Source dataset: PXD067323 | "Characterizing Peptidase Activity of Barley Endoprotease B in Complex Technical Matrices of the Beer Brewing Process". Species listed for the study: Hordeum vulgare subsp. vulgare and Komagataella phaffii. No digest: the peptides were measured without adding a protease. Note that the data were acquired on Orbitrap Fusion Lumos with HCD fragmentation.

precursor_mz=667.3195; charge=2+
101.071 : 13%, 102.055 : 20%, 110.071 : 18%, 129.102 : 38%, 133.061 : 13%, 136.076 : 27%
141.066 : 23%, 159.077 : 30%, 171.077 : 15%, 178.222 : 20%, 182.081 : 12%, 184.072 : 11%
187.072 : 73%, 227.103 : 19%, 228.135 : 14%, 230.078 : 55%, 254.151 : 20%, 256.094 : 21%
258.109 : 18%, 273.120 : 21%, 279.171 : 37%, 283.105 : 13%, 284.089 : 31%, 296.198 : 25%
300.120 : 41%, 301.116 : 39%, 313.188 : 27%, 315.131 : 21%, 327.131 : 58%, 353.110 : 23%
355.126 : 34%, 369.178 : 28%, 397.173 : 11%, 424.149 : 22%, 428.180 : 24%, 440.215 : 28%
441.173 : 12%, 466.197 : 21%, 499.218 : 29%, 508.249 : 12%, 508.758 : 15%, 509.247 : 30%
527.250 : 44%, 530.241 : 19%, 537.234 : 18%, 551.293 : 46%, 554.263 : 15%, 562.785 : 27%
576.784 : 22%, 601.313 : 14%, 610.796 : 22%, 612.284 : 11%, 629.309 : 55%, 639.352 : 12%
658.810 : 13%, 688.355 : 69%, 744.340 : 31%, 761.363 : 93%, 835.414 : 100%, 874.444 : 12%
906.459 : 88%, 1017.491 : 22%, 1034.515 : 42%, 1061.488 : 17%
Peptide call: (ac)-AGEQAFHRGGVY (99%)
Modified residues: acetylation on the N-terminus
Calculated monoisotopic mass: 1332.6211 Da
Precursor error: +2.5 ppm
Explained intensity: 39%
Cleavages seen: 9 of 11
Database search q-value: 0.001
Organism: Hordeum vulgare
Measured neutral mass: 1332.624 Da
Identified fragments: 835.414 [y7], 906.459 [y8], 688.355 [y6], 551.293 [y5], 527.250 [b10^2], 1034.515 [y9], 300.120 [b3], 509.247 [y9-NH3^2], 499.218 [b5], 136.076 [Imm-Y], 428.180 [b4], 576.784 [b11^2], 1017.491 [y9-NH3], 610.796 [y11^2], 315.131 [internal GEQ], 102.055 [Imm-E], 110.071 [Imm-H], 171.077 [b2], 101.071 [Imm-Q], 658.810 [p-NH3^2], 182.081 [y1]